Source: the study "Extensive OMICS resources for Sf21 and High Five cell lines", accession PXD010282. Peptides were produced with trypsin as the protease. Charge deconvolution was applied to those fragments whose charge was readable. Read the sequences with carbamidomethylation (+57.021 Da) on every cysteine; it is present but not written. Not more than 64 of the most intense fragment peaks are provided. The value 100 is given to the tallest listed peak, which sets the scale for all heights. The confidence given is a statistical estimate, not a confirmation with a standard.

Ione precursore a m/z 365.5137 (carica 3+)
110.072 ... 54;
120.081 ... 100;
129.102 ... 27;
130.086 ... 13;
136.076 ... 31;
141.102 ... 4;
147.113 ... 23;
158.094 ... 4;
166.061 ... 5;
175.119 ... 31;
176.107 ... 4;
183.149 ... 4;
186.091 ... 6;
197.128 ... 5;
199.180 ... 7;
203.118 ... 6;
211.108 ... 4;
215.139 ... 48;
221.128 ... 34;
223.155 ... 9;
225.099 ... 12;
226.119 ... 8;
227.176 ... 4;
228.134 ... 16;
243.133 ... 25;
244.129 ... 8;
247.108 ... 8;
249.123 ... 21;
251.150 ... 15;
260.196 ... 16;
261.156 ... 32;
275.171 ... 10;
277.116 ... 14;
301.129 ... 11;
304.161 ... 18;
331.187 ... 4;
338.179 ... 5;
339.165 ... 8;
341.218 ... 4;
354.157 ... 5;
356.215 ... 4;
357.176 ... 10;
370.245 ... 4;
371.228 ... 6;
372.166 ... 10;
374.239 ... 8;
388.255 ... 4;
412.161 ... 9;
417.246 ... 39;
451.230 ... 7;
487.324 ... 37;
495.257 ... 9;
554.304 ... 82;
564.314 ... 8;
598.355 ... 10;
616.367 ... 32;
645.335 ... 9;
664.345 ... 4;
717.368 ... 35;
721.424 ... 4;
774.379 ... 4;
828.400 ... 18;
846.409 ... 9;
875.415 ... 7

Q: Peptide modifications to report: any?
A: No, none to report.

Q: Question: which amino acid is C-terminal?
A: R, arginine.

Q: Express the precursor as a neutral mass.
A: 1093.519 Da, from (m/z − 1.00728) × 3.

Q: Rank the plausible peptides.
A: TFEYHIER
ID confidence: 99%

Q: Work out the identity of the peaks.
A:
120.081  immonium F
554.304  y4
110.072  immonium H
215.139  internal-IE-CO
417.246  y3
717.368  y5
221.128  a2
136.076  immonium Y
175.119  y1
243.133  internal-IE
249.123  b2
828.400  y6-H2O
304.161  y2
251.150  internal-HI
277.116  internal-FE
301.129  internal-YH
846.409  y6
223.155  internal-HI-CO
158.094  y1-NH3

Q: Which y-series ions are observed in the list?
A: y1, y2, y3, y4, y5 and y6.

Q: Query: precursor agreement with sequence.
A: Error 0.0 ppm vs. calculated m/z 365.5137.

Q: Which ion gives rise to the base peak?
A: m/z 120.081 is assigned as immonium F, that is, the immonium ion of phenylalanine.

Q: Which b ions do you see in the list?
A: b2.